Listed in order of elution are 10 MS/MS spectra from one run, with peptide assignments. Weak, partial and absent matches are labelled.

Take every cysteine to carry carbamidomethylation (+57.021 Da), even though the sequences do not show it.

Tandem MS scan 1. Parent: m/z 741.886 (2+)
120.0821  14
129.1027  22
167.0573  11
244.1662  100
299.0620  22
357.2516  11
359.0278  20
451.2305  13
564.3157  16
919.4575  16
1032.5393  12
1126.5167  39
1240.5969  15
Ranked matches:
  LAEHIANN[Deamidated]FDIPK | 0.45
  LAEHIAN[Deamidated]NFDIPK | 0.40
Source protein: Choloylglycine hydrolase family protein (BruAb1_1463, Q57C43); Neutral mass: 1481.757 Da
Peak assignments (best match):
ion	m/z
y_2	244.1662
y_3	357.2516
y_8	919.4575
y_9	1032.5393
b_4	451.2305
b_5	564.3157
b_10	1126.5167
y_1-H2O	129.1027
imm. F	120.0821

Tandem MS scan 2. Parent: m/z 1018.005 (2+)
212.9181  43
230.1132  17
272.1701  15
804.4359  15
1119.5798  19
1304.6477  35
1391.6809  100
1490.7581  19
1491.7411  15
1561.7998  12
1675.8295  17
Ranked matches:
  TQENAVSGQSDIFGLSGAPR with an M+1 precursor | 0.90
Elemental formula: C85H136N26O32; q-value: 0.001; Source protein: DNA polymerase III subunit alpha (dnaE-2, Q57DS8); Neutral mass: 2033.995 Da (M+1 peak); Order not fixed by the main ion series: T1-Q2, G8-Q9, S10-I12, F13-A18, P19-R20
Peak assignments:
ion	m/z
y_2	272.1701
y_8	804.4359
y_11	1119.5798
y_13	1304.6477
y_14	1391.6809
y_15	1490.7581
y_16	1561.7998
y_17	1675.8295
b_2	230.1132

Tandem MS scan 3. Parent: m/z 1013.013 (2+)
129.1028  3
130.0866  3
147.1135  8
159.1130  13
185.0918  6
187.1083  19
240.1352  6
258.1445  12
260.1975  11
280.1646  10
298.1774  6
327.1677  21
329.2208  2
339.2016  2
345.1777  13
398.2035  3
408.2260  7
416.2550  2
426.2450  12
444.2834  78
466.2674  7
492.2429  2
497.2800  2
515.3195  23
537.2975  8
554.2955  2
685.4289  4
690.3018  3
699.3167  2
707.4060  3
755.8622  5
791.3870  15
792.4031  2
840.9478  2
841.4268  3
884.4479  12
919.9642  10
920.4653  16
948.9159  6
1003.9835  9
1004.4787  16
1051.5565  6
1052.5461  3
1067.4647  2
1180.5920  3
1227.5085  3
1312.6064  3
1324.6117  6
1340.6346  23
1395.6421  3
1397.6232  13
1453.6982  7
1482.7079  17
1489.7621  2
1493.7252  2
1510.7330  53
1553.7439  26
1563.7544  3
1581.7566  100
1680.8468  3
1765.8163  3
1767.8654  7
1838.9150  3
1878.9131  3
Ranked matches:
  SVASVAGLCEACIGIAPSLK with a sodium ion in place of a proton (+21.982 Da) (unlocalised) | 0.90
Source protein: Malate dehydrogenase (mdh, Q57AX1); Neutral mass: 2024.011 Da
Peak assignments:
ion	m/z
y_1	147.1135
y_2	260.1975
y_4	444.2834
y_5	515.3195
y_7	685.4289
y_11	1180.5920
y_12	1340.6346
y_13	1453.6982
y_14	1510.7330
y_14^2+	755.8622
y_15^2+	791.3870
y_16	1680.8468
y_17	1767.8654
y_17^2+	884.4479
y_18	1838.9150
y_18^2+	919.9642
b_2	187.1083
b_3	258.1445
b_4	345.1777
b_11	1067.4647
b_12	1227.5085
b_14	1397.6232
b_16	1581.7566
b_18	1765.8163
b_19	1878.9131
y_1-H2O	129.1028
y_1-NH3	130.0866
y_3-H2O	329.2208
y_14-NH3	1493.7252
b_3-H2O	240.1352
b_4-H2O	327.1677
b_6-H2O	497.2800
b_7-H2O	554.2955
b_16-H2O	1563.7544
a_2	159.1130
a_16	1553.7439
parent-NH3^2+	1004.4787
int(PS)	185.0918
int(PSL-H2O)	280.1646
int(PSL)	298.1774
int(GIAP)	339.2016
y_18^2+ 13C	920.4653

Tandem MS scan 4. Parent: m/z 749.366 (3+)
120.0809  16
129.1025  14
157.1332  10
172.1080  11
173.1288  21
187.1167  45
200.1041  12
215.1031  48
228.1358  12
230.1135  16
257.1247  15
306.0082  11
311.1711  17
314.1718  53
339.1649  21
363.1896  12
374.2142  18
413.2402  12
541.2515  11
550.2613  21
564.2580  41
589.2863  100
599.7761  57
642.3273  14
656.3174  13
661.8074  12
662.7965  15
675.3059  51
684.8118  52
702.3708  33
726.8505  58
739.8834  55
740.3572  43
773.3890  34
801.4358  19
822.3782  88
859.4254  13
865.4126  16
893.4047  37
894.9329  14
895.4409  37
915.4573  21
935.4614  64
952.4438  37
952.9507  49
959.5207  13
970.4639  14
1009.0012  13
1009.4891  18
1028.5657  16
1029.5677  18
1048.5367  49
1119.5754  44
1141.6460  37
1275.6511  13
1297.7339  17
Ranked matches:
  GATLDAGDGLPHALLFGEDQAR, carrying a sodium ion in place of a proton (+21.982 Da) at an undetermined site | 0.90
Source protein: Phosphoribosylformylglycinamidine synthase subunit PurL (purL, Q57DR8); Neutral mass: 2245.076 Da
Peak assignments:
ion	m/z
y_3	374.2142
y_6	675.3059
y_7	822.3782
y_8	935.4614
y_9	1048.5367
y_10	1119.5754
y_16^2+	859.4254
y_17^2+	894.9329
y_18^2+	952.4438
y_19^2+	1009.0012
b_3	230.1135
b_10	893.4047
b_12^2+	564.2580
b_13^2+	599.7761
b_14^2+	656.3174
imm. F	120.0809
y_18^2+ 13C	952.9507

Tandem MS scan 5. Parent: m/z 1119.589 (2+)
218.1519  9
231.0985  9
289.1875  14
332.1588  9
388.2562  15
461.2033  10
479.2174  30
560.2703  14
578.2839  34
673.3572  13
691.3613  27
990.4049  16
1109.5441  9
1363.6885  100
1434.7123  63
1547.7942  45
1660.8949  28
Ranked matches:
  TFTEVIIAPDATEGAQAIVAAK and a sodium ion in place of a proton (+21.982 Da), position not fixed by the fragments | 0.40
Neutral mass: 2237.163 Da
Peak assignments:
ion	m/z
y_2	218.1519
y_3	289.1875
y_4	388.2562
y_14	1363.6885
y_15	1434.7123
y_16	1547.7942
y_17	1660.8949
b_4	479.2174
b_5	578.2839
b_6	691.3613
b_10	1109.5441
b_3-H2O	332.1588
b_4-H2O	461.2033
b_5-H2O	560.2703
b_6-H2O	673.3572
int(TE)	231.0985

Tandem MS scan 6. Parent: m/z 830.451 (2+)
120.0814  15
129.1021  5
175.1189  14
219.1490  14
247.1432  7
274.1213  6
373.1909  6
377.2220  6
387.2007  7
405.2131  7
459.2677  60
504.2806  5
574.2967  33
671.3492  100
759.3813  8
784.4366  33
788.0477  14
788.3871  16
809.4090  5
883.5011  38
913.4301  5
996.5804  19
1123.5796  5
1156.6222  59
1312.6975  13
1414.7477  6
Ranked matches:
  VFTGVCLVLPN[Deamidated]GNLR | 0.99
Elemental formula: C74H122N20O21S; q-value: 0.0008; Source protein: dTTP/UTP pyrophosphatase (BruAb1_0276, Q57FA3); Neutral mass: 1658.887 Da; Order not fixed by the main ion series: V1-F2, G12-L14
Peak assignments:
ion	m/z
y_1	175.1189
y_4	459.2677
y_5	574.2967
y_6	671.3492
y_7	784.4366
y_8	883.5011
y_9	996.5804
y_10	1156.6222
y_12	1312.6975
b_2	247.1432
b_4	405.2131
b_5	504.2806
b_4-H2O	387.2007
b_7-H2O	759.3813
a_2	219.1490
int(CL)	274.1213
int(VCL)	373.1909
imm. F	120.0814

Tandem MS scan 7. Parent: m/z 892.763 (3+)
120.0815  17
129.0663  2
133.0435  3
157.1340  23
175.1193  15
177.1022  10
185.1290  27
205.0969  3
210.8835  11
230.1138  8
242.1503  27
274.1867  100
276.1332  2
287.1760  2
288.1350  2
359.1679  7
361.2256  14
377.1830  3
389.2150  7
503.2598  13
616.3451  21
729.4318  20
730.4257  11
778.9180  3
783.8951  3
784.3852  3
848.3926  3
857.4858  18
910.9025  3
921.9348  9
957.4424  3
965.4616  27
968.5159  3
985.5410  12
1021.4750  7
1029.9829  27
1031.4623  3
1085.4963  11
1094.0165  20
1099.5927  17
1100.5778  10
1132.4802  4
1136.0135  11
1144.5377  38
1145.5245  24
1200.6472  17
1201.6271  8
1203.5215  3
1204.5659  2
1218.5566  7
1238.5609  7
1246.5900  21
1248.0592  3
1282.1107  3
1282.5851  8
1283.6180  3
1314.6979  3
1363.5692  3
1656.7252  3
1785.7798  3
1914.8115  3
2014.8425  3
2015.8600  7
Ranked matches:
  LAGFTQESFEACLTNQQLLNDVR + a sodium ion in place of a proton (+21.982 Da) (site open) | 0.90
Source protein: Twin-arginine translocation signal domain protein (BruAb1_0518, Q57EM5); Neutral mass: 2675.267 Da
Peak assignments:
ion	m/z
y_1	175.1193
y_2	274.1867
y_4	503.2598
y_5	616.3451
y_6	729.4318
y_7	857.4858
y_8	985.5410
y_9	1099.5927
y_10	1200.6472
y_14^2+	848.3926
y_15^2+	921.9348
y_16^2+	965.4616
y_17^2+	1029.9829
y_18^2+	1094.0165
y_19^2+	1144.5377
y_21^2+	1246.5900
y_22^2+	1282.1107
b_2	185.1290
b_3	242.1503
b_4	389.2150
b_10	1132.4802
b_11	1203.5215
b_12	1363.5692
y_8-NH3	968.5159
y_17-NH3^2+	1021.4750
y_18-NH3^2+	1085.4963
y_19-NH3^2+	1136.0135
a_2	157.1340
a_4	361.2256
int(AG)	129.0663
int(GF-CO)	177.1022
int(GF)	205.0969
int(TQ)	230.1138
int(AGF)	276.1332
int(FTQ)	377.1830
imm. F	120.0815
imm. C(cam)	133.0435

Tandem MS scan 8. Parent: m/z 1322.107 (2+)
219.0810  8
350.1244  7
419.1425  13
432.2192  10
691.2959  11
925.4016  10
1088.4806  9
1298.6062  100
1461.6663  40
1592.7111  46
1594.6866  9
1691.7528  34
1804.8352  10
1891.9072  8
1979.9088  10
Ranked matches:
  SMMSVQSSLVMYPIYAYGSDEQR with an M+1 precursor | 0.99
Elemental formula: C114H176N28O38S3; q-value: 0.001; Source protein: glutaryl-CoA dehydrogenase (ETF) (BruAb1_1091, Q57D52); Neutral mass: 2642.199 Da (M+1 peak); Order not fixed by the main ion series: S1-M2, S4-S7, P13-I14, A16-Y17, G18-D20, E21-R23
Peak assignments:
ion	m/z
y_3	432.2192
y_6	691.2959
y_8	925.4016
y_9	1088.4806
y_11	1298.6062
y_12	1461.6663
y_13	1592.7111
y_14	1691.7528
y_15	1804.8352
y_16	1891.9072
b_2	219.0810
b_3	350.1244
b_4-H2O	419.1425

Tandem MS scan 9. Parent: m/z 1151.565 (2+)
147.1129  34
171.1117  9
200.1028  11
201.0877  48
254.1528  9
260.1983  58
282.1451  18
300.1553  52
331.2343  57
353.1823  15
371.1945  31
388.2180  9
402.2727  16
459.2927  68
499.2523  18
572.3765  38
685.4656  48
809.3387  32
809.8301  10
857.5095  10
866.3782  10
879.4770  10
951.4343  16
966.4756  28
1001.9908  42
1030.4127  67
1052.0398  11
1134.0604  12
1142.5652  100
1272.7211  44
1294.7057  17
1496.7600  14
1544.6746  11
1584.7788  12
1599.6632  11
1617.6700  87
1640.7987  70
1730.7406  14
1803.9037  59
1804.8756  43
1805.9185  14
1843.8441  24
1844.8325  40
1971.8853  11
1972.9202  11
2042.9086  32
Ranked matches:
  EAVAQYGSSDSGASLGDILGAALK plus a sodium ion in place of a proton (+21.982 Da), site not determined | 0.90
Source protein: 30S ribosomal protein S1 (rpsA, Q57FY6); Neutral mass: 2301.115 Da
Peak assignments:
ion	m/z
y_1	147.1129
y_2	260.1983
y_3	331.2343
y_4	402.2727
y_5	459.2927
y_6	572.3765
y_7	685.4656
y_9	857.5095
y_14	1272.7211
y_16	1496.7600
y_18	1640.7987
y_19	1803.9037
y_20^2+	966.4756
y_21^2+	1001.9908
b_2	201.0877
b_3	300.1553
b_4	371.1945
b_5	499.2523
b_10	1030.4127
b_17	1617.6700
b_18	1730.7406
b_19	1843.8441
b_21	1971.8853
b_22	2042.9086
b_3-H2O	282.1451
b_4-H2O	353.1823
b_17-H2O	1599.6632
parent-H2O^2+	1142.5652
int(AV)	171.1117
int(AQ)	200.1028
b_19 13C	1844.8325

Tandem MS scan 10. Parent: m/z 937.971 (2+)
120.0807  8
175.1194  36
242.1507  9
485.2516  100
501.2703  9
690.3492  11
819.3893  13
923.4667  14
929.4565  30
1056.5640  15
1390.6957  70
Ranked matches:
  IAGLSPEEPLFVDFYR plus a sodium ion in place of a proton (+21.982 Da), site not determined | 0.40
Neutral mass: 1873.927 Da
Peak assignments:
ion	m/z
y_1	175.1194
y_3	485.2516
y_8	1056.5640
b_3	242.1507
b_7	690.3492
b_8	819.3893
b_13	1390.6957
parent-NH3^2+	929.4565
imm. F	120.0807

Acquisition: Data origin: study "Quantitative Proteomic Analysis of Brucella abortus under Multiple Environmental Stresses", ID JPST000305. The material is from Brucella abortus. Experimental condition: strain: 104-M; material: cells. Cleaved with trypsin. Data were collected on Q Exactive.